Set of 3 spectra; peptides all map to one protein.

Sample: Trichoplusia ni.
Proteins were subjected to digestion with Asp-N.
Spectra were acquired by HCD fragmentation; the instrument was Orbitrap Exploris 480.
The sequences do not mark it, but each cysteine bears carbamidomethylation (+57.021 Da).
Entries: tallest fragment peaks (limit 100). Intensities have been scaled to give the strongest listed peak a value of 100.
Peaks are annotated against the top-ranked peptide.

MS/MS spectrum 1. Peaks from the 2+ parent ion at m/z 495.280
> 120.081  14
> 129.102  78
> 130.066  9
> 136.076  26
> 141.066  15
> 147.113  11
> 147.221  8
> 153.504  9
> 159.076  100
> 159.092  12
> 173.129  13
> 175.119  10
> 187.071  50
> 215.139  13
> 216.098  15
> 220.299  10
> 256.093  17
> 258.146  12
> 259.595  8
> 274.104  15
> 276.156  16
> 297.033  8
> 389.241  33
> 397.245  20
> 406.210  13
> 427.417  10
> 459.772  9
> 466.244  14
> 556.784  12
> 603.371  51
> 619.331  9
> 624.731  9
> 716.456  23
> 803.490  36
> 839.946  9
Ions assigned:
147.113 → y1
276.156 → y2
389.241 → y3
603.371 → y5
716.456 → y6
803.490 → y7
187.071 → b2
274.104 → b3
129.102 → y1-H2O
258.146 → y2-H2O
256.093 → b3-H2O
159.076 → a2
215.139 → int(LT)
Top hit: DASLTIIEK
Conf.: 0.99

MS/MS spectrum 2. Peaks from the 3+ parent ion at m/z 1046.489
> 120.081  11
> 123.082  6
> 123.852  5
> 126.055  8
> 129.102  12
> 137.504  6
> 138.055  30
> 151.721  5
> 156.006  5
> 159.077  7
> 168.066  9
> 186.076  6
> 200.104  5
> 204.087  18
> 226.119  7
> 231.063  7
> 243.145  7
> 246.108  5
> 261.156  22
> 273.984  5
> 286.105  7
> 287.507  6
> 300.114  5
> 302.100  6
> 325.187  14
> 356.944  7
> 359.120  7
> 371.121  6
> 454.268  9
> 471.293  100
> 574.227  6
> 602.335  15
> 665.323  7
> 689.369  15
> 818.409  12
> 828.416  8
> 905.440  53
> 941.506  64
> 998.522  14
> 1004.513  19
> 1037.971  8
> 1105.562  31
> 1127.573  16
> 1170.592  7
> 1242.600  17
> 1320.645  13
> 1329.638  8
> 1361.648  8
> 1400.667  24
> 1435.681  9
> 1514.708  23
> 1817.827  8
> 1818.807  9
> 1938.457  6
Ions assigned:
261.156 → y2
471.293 → y4
602.335 → y5
689.369 → y6
818.409 → y7
905.440 → y8
1004.513 → y9
1105.562 → y10
1320.645 → y12
1435.681 → y13
231.063 → b2
359.120 → b3
828.416 → b7
941.506 → b8
998.522 → b9
1127.573 → b10
1242.600 → b11
1329.638 → b12
665.323 → b12++
1400.667 → b13
1514.708 → b14
1817.827 → b17
129.102 → y1-H2O
243.145 → y2-H2O
454.268 → y4-NH3
159.077 → int(SA)
302.100 → int(GED)
325.187 → int(PLN)
Top hit: DDQLSRLLGEDSANSTDSQTVSESMPLNK
Conf.: 0.99

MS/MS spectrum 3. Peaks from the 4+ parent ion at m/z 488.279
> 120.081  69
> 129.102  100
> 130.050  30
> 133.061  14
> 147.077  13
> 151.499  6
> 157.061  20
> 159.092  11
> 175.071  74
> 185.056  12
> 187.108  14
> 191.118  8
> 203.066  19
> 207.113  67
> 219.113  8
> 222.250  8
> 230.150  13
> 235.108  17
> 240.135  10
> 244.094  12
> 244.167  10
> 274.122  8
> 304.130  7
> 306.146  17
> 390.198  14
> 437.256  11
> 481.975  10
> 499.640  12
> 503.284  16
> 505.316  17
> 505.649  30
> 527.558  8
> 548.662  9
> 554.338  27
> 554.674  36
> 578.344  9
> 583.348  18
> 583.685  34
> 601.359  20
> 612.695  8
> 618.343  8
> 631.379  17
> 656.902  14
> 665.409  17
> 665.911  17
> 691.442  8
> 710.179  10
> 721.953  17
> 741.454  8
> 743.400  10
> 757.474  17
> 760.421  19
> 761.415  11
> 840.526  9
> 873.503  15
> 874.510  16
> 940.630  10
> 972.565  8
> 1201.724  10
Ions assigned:
133.061 → y1
390.198 → y3
503.284 → y4
631.379 → y5
760.421 → y6
873.503 → y7
437.256 → y7++
972.565 → y8
1201.724 → y10
601.359 → y10++
665.409 → y11++
721.953 → y12++
757.474 → y13++
505.316 → y13+++
554.338 → y14+++
874.510 → y15++
583.348 → y15+++
203.066 → b2
244.094 → y2-H2O
743.400 → y6-NH3
656.902 → y11-NH3++
185.056 → b2-H2O
175.071 → a2
191.118 → int(FA-CO)
207.113 → int(SF-CO)
219.113 → int(FA)
230.150 → int(KT)
235.108 → int(SF)
306.146 → int(SFA)
120.081 → F immonium
505.649 → y13+++ 13C
554.674 → y14+++ 13C
583.685 → y15+++ 13C
665.911 → y11++ 13C
Top hit: DSSFALKTKVIEKLKEN
Conf.: 0.99

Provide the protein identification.
BRCA2-interacting transcriptional repressor EMSY (LOC113493186, A0A7E5VEX5).

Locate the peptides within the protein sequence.
DASLTIIEK (786-794), DSSFALKTKVIEKLKEN (907-923), DDQLSRLLGEDSANSTDSQTVSESMPLNK (1004-1032).

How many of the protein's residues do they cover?
They cover 5% of the protein, 55 of its 1032 residues.